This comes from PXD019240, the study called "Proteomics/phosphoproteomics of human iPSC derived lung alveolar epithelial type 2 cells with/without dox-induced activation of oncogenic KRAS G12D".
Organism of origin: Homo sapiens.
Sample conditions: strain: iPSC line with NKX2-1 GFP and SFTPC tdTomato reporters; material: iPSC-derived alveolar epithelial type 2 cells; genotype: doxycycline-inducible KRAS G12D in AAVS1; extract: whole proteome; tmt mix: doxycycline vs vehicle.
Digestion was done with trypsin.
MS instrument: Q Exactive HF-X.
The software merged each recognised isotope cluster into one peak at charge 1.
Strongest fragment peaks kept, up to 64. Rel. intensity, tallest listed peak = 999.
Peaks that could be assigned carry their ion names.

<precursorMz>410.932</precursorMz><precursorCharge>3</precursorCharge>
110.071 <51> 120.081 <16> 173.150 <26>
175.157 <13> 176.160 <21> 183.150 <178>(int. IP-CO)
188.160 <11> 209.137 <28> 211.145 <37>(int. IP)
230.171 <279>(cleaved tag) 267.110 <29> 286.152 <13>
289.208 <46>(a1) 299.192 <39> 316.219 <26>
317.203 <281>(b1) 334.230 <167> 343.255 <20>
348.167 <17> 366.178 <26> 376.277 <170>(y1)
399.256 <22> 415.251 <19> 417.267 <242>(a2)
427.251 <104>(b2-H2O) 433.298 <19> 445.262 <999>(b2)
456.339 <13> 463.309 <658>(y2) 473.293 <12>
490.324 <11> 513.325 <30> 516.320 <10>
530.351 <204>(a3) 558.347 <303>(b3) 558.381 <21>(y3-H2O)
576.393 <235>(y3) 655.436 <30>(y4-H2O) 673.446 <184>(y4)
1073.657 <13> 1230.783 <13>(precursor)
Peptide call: [TMT6plex]-SQIPLSK[TMT6plex] (prob. 99%)
PTMs: a TMT 6/10/11-plex tag on the N-terminus and a TMT 6/10/11-plex tag on K7 | Molecular formula: C50[13C]8H101N11[15N]2O15 | Calculated mass: 1229.7749 Da | Matched intensity: 86% | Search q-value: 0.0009 | Protein: X-ray repair cross-complementing protein 5 (XRCC5, P13010) | Species: Homo sapiens | Precursor neutral mass: 1229.774 Da